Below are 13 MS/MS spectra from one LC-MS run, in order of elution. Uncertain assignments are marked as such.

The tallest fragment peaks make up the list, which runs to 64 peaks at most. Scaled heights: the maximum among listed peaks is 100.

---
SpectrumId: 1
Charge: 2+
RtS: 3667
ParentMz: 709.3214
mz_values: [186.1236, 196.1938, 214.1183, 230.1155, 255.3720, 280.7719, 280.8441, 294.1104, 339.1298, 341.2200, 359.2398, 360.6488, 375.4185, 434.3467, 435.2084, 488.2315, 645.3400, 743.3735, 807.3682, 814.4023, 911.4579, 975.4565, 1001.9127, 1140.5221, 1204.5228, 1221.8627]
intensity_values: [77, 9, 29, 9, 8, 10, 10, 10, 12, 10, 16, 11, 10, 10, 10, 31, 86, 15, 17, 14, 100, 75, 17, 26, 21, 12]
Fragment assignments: {"y3 +ALR": 359.2398, "y7": 807.3682, "y9 +PA": 975.4565, "y9^2": 488.2315, "y11 +ND": 1204.5228, "b2 +NV": 214.1183, "y8-64": 814.4023, "y9-64": 911.4579, "y11-64": 1140.5221, "a2": 186.1236}
Peptide call: NVNDPAAM(ox)DDALR
Estimated confidence: 0.90
Runners-up: none found
Monoisotopic mass: 1416.6303 Da
Precursor mass error: -1.5 ppm
Intensity explained: 62%

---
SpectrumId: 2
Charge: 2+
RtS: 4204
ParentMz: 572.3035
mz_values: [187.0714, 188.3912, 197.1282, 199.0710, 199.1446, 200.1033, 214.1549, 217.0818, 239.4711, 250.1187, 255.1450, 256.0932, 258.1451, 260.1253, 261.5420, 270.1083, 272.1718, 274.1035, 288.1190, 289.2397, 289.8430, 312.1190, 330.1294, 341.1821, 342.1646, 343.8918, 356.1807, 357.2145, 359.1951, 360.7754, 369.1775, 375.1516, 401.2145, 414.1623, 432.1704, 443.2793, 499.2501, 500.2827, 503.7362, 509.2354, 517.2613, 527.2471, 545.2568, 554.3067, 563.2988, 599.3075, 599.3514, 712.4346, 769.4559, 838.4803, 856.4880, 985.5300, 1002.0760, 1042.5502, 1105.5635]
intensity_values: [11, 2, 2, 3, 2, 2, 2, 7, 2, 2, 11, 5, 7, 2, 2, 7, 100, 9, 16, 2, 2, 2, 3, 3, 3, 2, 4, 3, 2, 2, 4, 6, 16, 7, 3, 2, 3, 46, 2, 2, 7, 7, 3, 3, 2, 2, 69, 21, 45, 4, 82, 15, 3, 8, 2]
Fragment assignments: {"y2 +PR": 272.1718, "y3 +E": 401.2145, "y4 +V": 500.2827, "y5 +V": 599.3514, "y6 +L": 712.4346, "y7 +G": 769.4559, "y8 +S": 856.4880, "y9 +E": 985.5300, "y10 +G": 1042.5502, "b3 +TGE": 288.1190, "b4 +S": 375.1516, "b5 +G": 432.1704, "b6 +L": 545.2568, "y2-17": 255.1450, "y8-18": 838.4803, "b3-18": 270.1083, "b5-18": 414.1623, "b6-18": 527.2471, "a3": 260.1253, "a6": 517.2613, "prec-18^2": 563.2988, "internal-GE": 187.0714, "internal-ES-18": 199.0710, "internal-VV": 199.1446, "internal-ES": 217.0818, "internal-GES-18": 256.0932, "internal-SGL": 258.1451, "internal-GES": 274.1035, "internal-SGLV": 357.2145}
Peptide call: TGESGLVVEPR
Estimated confidence: 0.99
Runners-up: none found
Monoisotopic mass: 1142.5932 Da
Precursor mass error: -0.6 ppm
Intensity explained: 89%

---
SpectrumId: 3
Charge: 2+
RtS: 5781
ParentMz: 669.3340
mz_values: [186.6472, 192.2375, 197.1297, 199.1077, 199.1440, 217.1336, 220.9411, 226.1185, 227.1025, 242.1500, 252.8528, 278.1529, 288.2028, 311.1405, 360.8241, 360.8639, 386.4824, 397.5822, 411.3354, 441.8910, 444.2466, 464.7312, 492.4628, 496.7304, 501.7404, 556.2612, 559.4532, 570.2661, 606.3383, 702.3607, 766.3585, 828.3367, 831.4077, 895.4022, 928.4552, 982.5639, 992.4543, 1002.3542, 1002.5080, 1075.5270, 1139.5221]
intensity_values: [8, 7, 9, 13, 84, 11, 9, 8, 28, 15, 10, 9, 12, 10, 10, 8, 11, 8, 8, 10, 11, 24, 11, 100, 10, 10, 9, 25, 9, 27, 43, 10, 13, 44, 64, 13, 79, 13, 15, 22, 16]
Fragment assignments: {"y2 +MK": 278.1529, "y7": 766.3585, "y8 +E": 895.4022, "y9 +P": 992.4543, "y9^2": 496.7304, "y10 +F": 1139.5221, "y10^2": 570.2661, "b2 +VV": 199.1440, "y7-64": 702.3607, "y8-64": 831.4077, "y9-64": 928.4552, "y9-64^2": 464.7312, "y10-64": 1075.5270, "internal-PE-28": 199.1077, "internal-PE": 227.1025}
Peptide call: VVFPEGGM(ox)QVMK
Estimated confidence: 0.85
Runners-up: VVFPEGGMQVM(ox)K - 0.05
Monoisotopic mass: 1336.6519 Da
Precursor mass error: +1.1 ppm
Intensity explained: 69%

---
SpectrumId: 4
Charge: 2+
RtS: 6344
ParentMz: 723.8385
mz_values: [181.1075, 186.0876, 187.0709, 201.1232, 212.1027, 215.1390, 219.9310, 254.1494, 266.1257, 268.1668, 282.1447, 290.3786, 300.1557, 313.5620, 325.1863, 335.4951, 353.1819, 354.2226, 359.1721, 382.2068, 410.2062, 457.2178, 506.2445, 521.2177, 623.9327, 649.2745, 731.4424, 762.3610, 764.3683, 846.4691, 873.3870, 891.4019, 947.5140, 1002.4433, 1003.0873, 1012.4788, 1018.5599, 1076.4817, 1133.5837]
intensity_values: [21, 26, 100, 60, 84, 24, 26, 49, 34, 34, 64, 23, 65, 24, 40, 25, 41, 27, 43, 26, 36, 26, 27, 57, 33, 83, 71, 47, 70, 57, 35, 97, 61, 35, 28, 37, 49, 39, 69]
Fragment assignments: {"y4": 521.2177, "y6 +GA": 649.2745, "y7 +L": 762.3610, "y8 +E": 891.4019, "y10 +GQ": 1076.4817, "b2 +EG": 187.0709, "b3 +L": 300.1557, "y4-64": 457.2178, "y8-18": 873.3870, "y10-64": 1012.4788, "b3-18": 282.1447, "b4-18": 353.1819, "b5-18": 410.2062, "internal-GAH": 266.1257}
Peptide call: EGLAGQELGAHAM(ox)F
Estimated confidence: 0.99
Runners-up: none found
Monoisotopic mass: 1445.6609 Da
Precursor mass error: +1.1 ppm
Intensity explained: 42%

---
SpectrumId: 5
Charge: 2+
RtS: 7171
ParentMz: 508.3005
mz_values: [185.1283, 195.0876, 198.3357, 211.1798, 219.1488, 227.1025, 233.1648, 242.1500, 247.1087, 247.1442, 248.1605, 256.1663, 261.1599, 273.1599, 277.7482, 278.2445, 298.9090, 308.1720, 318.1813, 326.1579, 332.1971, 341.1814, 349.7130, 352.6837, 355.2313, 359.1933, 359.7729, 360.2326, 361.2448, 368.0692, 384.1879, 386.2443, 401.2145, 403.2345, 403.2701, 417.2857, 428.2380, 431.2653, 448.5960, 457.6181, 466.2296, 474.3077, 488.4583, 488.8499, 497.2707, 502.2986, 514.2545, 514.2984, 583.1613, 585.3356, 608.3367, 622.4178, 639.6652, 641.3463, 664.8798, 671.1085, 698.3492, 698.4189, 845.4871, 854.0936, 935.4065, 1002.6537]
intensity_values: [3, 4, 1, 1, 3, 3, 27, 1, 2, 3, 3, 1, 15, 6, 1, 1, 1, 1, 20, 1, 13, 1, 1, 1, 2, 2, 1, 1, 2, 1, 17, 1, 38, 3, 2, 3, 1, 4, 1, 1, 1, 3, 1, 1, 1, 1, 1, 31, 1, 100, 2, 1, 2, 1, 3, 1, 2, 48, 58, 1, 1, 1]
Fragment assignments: {"y3 +PER": 401.2145, "y4 +I": 514.2984, "y5 +A": 585.3356, "y6 +L": 698.4189, "y6^2": 349.7130, "y7 +F": 845.4871, "b3 +AVF": 318.1813, "b4 +L": 431.2653, "b5 +A": 502.2986, "y3-17": 384.1879, "y4-17": 497.2707, "a4": 403.2701, "a5": 474.3077, "internal-LA": 185.1283, "internal-VF-28": 219.1488, "internal-PE": 227.1025, "internal-FL-28": 233.1648, "internal-VF": 247.1442, "internal-FL": 261.1599, "internal-FLA": 332.1971}
Peptide call: AVFLAIPER
Estimated confidence: 0.99
Runners-up: none found
Monoisotopic mass: 1014.5862 Da
Precursor mass error: +0.2 ppm
Intensity explained: 85%

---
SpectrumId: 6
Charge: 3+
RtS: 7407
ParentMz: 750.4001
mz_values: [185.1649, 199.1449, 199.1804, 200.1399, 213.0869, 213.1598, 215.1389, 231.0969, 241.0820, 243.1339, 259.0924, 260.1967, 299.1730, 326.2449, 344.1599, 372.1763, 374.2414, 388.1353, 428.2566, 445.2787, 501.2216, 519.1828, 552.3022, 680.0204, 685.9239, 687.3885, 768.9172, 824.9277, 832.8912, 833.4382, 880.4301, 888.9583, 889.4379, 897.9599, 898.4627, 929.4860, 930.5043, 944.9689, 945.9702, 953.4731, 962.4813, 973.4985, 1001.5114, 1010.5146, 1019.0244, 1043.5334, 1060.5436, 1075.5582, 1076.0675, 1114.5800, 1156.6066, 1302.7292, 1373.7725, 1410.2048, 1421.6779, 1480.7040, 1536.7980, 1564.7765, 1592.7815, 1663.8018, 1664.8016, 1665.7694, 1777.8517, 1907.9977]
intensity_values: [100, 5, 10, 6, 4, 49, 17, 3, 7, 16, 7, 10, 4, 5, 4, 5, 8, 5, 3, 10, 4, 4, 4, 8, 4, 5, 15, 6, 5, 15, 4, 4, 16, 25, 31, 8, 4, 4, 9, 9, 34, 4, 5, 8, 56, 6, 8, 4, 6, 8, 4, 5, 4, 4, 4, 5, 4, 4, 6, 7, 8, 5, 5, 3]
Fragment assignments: {"y2 +IK": 260.1967, "y3 +N": 374.2414, "y4 +A": 445.2787, "y9^2": 552.3022, "y12 +AAK": 1373.7725, "y12^2": 687.3885, "y13^2 +Y": 768.9172, "y14^2 +E": 833.4382, "y15^2 +E": 897.9599, "y16^2 +E": 962.4813, "y17^2 +L": 1019.0244, "y18^2 +I": 1075.5582, "b2 +VI": 213.1598, "b3 +L": 326.2449, "b11": 1302.7292, "y4-17": 428.2566, "y8-18": 929.4860, "y14-17^2": 824.9277, "y15-18^2": 888.9583, "y15-17^2": 889.4379, "y16-18^2": 953.4731, "y17-17^2": 1010.5146, "b18-17^2": 1043.5334, "a2": 185.1649, "internal-AK": 200.1399, "internal-LE-28": 215.1389, "internal-EE-28": 231.0969, "internal-EE-18": 241.0820, "internal-LE": 243.1339, "internal-EE": 259.0924, "internal-LAN": 299.1730, "internal-LEE": 372.1763, "internal-EEE": 388.1353, "internal-LEEE": 501.2216, "y15^2+i": 898.4627, "y18^2+i": 1076.0675}
Peptide call: VILEEEYAAKREEMLANIK
Estimated confidence: 0.99
Runners-up: none found
Monoisotopic mass: 2248.1773 Da
Precursor mass error: +0.5 ppm
Intensity explained: 78%

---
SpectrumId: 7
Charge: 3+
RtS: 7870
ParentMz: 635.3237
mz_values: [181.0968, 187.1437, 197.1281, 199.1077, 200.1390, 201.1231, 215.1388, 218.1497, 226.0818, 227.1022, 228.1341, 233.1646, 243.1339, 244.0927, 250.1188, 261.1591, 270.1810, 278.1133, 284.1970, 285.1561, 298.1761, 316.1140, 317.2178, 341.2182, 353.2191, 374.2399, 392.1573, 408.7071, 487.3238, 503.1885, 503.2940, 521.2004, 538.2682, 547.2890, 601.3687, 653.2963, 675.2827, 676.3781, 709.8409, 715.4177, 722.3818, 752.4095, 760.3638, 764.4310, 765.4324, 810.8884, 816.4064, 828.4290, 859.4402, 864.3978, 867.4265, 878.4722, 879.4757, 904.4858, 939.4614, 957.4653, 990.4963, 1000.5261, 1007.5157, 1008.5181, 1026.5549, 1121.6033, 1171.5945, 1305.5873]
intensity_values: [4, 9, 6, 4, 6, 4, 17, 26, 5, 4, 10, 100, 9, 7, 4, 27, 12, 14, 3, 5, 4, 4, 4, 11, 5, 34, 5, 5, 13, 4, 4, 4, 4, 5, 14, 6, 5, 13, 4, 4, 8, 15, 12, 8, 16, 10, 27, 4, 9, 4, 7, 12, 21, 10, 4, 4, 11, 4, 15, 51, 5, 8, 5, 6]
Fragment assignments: {"y3 +GGK": 261.1591, "y7": 722.3818, "y8 +H": 859.4402, "y12": 1305.5873, "y12^2": 653.2963, "y13^2 +I": 709.8409, "y14^2 +T": 760.3638, "y15^2 +T": 810.8884, "y16^2 +L": 867.4265, "b3 +AVL": 284.1970}
Peptide call: AVLTTIDEAMHGKFEGGK
Estimated confidence: 0.90
Runners-up: none found
Monoisotopic mass: 1902.9509 Da
Precursor mass error: -0.9 ppm
Intensity explained: 13%

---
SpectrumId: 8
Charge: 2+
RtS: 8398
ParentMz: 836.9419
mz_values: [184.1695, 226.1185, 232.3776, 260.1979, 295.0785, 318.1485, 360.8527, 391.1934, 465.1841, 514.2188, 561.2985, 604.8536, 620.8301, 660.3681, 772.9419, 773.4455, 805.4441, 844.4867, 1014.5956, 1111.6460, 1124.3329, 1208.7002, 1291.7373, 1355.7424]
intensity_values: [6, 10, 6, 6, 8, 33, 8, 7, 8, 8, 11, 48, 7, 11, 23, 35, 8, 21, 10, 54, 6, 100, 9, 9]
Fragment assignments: {"y3 +SER": 391.1934, "y5 +AV": 561.2985, "y6 +V": 660.3681, "y7 +L": 773.4455, "y8 +A": 844.4867, "y10 +GL": 1014.5956, "y11 +P": 1111.6460, "y12 +P": 1208.7002, "y12^2": 604.8536, "y13 +M(ox)": 1355.7424, "b3 +GLM(ox)": 318.1485, "b4 +M(ox)": 465.1841, "y13-64": 1291.7373, "internal-M(ox)M(ox)": 295.0785}
Peptide call: GLM(ox)M(ox)PPGLALVAVSER
Estimated confidence: 0.99
Runners-up: none found
Monoisotopic mass: 1671.8688 Da
Precursor mass error: +0.3 ppm
Intensity explained: 81%

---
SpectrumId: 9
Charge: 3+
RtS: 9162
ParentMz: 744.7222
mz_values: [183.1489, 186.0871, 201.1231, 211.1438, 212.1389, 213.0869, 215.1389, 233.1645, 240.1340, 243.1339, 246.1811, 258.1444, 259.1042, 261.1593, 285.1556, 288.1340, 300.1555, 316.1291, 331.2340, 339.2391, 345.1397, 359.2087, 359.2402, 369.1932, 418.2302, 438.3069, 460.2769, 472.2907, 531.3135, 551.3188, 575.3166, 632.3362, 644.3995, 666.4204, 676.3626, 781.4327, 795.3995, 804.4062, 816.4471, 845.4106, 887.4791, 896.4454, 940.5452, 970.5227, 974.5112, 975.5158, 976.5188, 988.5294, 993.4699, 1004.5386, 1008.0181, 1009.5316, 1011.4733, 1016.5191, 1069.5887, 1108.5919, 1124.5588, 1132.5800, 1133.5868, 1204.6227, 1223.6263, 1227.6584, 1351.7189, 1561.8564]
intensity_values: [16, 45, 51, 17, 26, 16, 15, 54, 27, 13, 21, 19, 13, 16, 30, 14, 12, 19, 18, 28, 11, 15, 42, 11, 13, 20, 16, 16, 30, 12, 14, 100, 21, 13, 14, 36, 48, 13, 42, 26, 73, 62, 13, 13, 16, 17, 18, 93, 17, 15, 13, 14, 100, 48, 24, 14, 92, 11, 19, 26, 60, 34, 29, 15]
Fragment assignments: {"y3 +ALR": 359.2402, "y5 +TD": 575.3166, "y6 +G": 632.3362, "y7 +Y": 795.3995, "y8 +T": 896.4454, "y9 +D": 1011.4733, "y10 +I": 1124.5588, "y11 +V": 1223.6263, "y12 +K": 1351.7189, "y12^2": 676.3626, "y14 +PL": 1561.8564, "y14^2": 781.4327, "y16^2 +PD": 887.4791, "y19^2 +GNS": 1016.5191, "b2 +SL": 201.1231, "b3 +G": 258.1444, "b10": 1009.5316, "b11 +V": 1108.5919, "y9-18": 993.4699, "b3-18": 240.1340, "internal-PL-28": 183.1489, "internal-PL": 211.1438, "internal-PD": 213.0869, "internal-GNS": 259.1042, "internal-DAL": 300.1555, "internal-PLK": 339.2391, "internal-GTDA": 345.1397, "internal-PLKV": 438.3069, "internal-PDPLK": 551.3188, "internal-PLKVID": 666.4204}
Peptide call: SLGNSPDPLKVIDTYGTDALR
Estimated confidence: 0.99
Runners-up: none found
Monoisotopic mass: 2231.1434 Da
Precursor mass error: +0.6 ppm
Intensity explained: 57%
Likely interfering peptide: ANVAEVM(ox)NIIGDVK (2+, m/z 744.89): b2 186.0871, y2 246.1811, b3 285.1556, y4 418.2302, y5 531.3135, y6 644.3995, y9 1004.5386, y10 1133.5868, y11 1204.6227

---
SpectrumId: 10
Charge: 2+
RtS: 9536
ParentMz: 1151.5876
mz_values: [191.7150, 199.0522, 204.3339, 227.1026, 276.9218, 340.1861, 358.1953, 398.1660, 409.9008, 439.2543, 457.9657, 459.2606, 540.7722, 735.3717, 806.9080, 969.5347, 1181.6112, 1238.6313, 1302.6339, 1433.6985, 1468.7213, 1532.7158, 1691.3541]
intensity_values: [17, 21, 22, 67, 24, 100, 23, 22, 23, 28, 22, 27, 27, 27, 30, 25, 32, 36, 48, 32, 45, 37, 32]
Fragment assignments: {"y6": 735.3717, "y13": 1302.6339, "y15 +TE": 1532.7158, "b15": 1468.7213, "y10-64": 969.5347, "y12-64": 1181.6112, "y13-64": 1238.6313, "internal-PEL": 340.1861, "internal-PELV": 439.2543}
Peptide call: ALFPELVTEGPDGAAVNM(ox)DVLK
Estimated confidence: 0.60
Runners-up: none found

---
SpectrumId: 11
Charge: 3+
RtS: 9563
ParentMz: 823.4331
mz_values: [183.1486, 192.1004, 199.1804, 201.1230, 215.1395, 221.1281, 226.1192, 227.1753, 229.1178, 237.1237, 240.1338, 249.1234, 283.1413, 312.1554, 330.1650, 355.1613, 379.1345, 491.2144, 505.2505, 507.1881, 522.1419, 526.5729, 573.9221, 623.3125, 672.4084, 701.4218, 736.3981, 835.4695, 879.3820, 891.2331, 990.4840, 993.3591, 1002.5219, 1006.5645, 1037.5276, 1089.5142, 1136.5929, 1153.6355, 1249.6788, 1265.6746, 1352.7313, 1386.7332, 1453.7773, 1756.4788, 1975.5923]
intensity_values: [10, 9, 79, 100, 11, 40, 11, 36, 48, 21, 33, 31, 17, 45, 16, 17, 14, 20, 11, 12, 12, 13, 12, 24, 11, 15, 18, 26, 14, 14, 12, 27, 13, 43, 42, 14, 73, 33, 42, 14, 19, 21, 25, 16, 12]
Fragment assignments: {"y6": 701.4218, "y9 +PAH": 1006.5645, "y10 +F": 1153.6355, "y12 +AQ": 1352.7313, "y13 +T": 1453.7773, "b2 +DL": 229.1178, "b3 +T": 330.1650, "b3-18": 312.1554, "a2": 201.1230, "internal-PAA": 240.1338, "internal-ADPA": 355.1613, "internal-PAHAQ": 505.2505}
Peptide call: DLTFADPAALTAQFPAHAQIIEK
Estimated confidence: 0.90
Runners-up: none found
Monoisotopic mass: 2467.2747 Da
Precursor mass error: +1.1 ppm
Intensity explained: 35%
Likely interfering peptide: LIYTGM(ox)EEEHIVSDVIYGVER (3+, m/z 823.40): b2 227.1753, y5 623.3125, y6 736.3981, y7 835.4695, y9 1037.5276, y10 1136.5929, y11 1249.6788, y12 1386.7332

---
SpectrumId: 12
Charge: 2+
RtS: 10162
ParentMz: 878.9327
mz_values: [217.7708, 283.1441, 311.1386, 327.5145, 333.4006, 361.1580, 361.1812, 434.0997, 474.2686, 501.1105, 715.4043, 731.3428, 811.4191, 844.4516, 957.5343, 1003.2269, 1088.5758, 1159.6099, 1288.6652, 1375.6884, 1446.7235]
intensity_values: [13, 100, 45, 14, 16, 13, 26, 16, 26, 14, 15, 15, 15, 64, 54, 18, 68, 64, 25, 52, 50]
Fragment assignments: {"y3 +ADR": 361.1812, "y4 +L": 474.2686, "y6 +QI": 715.4043, "y7 +E": 844.4516, "y8 +L": 957.5343, "y9 +M": 1088.5758, "y10 +A": 1159.6099, "y11 +E": 1288.6652, "y12 +S": 1375.6884, "y13 +A": 1446.7235, "b2 +FY": 311.1386, "a2": 283.1441}
Peptide call: FYASEAMLEQILADR
Estimated confidence: 0.99
Runners-up: none found
Monoisotopic mass: 1755.8502 Da
Precursor mass error: +0.4 ppm
Intensity explained: 81%

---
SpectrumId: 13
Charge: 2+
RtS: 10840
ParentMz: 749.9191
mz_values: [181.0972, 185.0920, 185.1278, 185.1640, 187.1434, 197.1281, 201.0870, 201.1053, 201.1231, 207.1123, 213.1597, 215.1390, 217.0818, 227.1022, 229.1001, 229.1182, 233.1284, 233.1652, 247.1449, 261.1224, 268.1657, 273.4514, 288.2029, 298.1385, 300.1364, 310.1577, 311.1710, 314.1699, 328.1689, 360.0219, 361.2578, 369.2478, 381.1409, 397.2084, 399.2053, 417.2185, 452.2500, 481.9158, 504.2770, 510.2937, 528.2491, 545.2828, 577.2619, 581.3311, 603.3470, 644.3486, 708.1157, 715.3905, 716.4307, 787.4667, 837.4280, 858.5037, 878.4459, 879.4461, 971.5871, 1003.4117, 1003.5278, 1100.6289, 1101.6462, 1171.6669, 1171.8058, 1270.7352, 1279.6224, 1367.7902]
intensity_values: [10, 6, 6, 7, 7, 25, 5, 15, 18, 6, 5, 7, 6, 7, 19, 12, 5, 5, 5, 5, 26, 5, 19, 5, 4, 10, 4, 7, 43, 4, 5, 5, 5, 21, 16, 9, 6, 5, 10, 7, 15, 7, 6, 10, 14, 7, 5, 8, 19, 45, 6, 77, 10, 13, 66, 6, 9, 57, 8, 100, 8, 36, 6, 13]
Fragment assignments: {"y2 +IR": 288.2029, "y4 +SE": 504.2770, "y5 +V": 603.3470, "y6 +L": 716.4307, "y7 +A": 787.4667, "y8 +A": 858.5037, "y9 +L": 971.5871, "y10 +E": 1100.6289, "y11 +A": 1171.6669, "y12 +V": 1270.7352, "y13 +P": 1367.7902, "b2 +MP": 229.1001, "b3 +V": 328.1689, "b4 +A": 399.2053, "b5 +E": 528.2491, "b3-18": 310.1577, "a2": 201.1053, "internal-LA": 185.1278, "internal-LV-28": 185.1640, "internal-PV": 197.1281, "internal-AE": 201.0870, "internal-LV": 213.1597, "internal-SE": 217.0818, "internal-PVA": 268.1657, "internal-AEL": 314.1699, "internal-LAAL": 369.2478, "internal-PVAE": 397.2084, "internal-PVAEL": 510.2937, "internal-PVAELA": 581.3311}
Peptide call: MPVAELAALVSEIR
Estimated confidence: 0.99
Runners-up: none found
Monoisotopic mass: 1497.8225 Da
Precursor mass error: +0.8 ppm
Intensity explained: 74%

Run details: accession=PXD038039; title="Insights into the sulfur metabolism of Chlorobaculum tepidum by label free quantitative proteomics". Origin (species): Chlorobaculum tepidum TLS. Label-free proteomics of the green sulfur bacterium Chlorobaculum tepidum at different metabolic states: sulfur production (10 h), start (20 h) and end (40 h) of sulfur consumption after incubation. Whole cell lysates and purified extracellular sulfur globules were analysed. Recorded for this sample: material: whole cell lysate; time: 40 hours post incubation. Protein digestion was performed with trypsin. Precursors were fragmented using HCD.